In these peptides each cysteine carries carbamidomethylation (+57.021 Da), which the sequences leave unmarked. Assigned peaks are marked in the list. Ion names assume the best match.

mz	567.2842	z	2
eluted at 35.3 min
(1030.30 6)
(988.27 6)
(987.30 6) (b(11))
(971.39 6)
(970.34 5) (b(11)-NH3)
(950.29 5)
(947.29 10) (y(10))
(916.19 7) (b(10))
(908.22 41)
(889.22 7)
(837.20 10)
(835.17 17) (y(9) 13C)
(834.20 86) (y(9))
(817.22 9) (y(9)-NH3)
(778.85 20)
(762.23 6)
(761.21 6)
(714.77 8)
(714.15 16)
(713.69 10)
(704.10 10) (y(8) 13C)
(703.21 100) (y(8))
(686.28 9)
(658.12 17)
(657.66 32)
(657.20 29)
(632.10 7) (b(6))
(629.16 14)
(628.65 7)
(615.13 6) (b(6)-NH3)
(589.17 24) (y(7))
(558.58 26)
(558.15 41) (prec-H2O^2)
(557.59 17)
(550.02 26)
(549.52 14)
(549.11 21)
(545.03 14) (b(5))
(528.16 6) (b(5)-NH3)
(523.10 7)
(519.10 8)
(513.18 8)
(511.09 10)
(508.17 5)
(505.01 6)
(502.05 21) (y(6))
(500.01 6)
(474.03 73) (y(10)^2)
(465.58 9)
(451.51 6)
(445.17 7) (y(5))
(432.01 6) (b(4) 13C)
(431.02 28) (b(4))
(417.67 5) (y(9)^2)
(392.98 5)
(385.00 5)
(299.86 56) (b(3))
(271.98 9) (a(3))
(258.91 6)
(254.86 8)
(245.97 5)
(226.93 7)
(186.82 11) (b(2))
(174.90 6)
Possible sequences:
1) DALMNSGGGLAK - 99%
Modified residues: none; Monoisotopic mass: 1132.5547 Da; Error: -0.7 ppm; Bond coverage: 8 of 11; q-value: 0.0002; Precursor neutral mass: 1132.554 Da; Residues whose order the peaks leave open: D1-A2, G8-L10

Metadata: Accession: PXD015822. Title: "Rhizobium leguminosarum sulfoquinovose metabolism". Species: Rhizobium cf. leguminosarum. The peptides result from digestion with trypsin. Tandem mass spectra were obtained on LTQ Orbitrap Elite by means of CID fragmentation. Fragments were measured at unit resolution, so match them within 0.5 m/z.